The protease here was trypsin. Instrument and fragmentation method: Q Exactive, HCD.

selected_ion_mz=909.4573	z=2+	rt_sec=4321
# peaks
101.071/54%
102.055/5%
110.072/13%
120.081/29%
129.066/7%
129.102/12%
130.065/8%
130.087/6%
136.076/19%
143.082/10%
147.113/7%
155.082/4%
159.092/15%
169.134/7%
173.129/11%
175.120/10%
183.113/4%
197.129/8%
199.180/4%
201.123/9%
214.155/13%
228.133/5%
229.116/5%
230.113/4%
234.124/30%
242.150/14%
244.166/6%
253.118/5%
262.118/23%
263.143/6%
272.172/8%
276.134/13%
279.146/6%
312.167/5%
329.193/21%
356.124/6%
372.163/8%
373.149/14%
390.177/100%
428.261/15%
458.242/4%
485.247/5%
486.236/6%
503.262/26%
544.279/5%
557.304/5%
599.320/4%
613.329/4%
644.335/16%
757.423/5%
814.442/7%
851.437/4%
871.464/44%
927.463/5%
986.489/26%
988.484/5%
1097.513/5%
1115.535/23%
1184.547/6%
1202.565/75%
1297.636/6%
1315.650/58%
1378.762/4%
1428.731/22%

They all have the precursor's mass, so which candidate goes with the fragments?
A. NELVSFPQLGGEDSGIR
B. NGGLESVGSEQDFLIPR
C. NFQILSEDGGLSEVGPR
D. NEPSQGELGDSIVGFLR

Answer: C (NFQILSEDGGLSEVGPR). The b and y ion matches total 1 for A, 2 for B, 17 for C and 1 for D.

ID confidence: secure, 99%
Ions assigned: 175.120 is y1 +R | 272.172 is y2 +P | 329.193 is y3 +G | 428.261 is y4 +V | 557.304 is y5 +E | 644.335 is y6 +S | 757.423 is y7 +L | 814.442 is y8 +G | 871.464 is y9 +G | 986.489 is y10 +D | 1115.535 is y11 +E | 1202.565 is y12 +S | 1315.650 is y13 +L | 1428.731 is y14 +I | 262.118 is b2 +NF | 390.177 is b3 +Q | 503.262 is b4 +I | 312.167 is y3-NH3 | 1097.513 is y11-H2O | 1184.547 is y12-H2O | 1297.636 is y13-H2O | 372.163 is b3-H2O | 373.149 is b3-NH3 | 485.247 is b4-H2O | 486.236 is b4-NH3 | 599.320 is b5-NH3 | 234.124 is a2 | 155.082 is int(GP) | 173.129 is int(LS-CO) | 183.113 is int(LS-H2O) | 201.123 is int(LS) | 214.155 is int(QI-CO) | 228.133 is int(GGL) | 229.116 is int(EV) | 242.150 is int(QI) | 276.134 is int(FQ) | 101.071 is Q immonium | 102.055 is E immonium | 120.081 is F immonium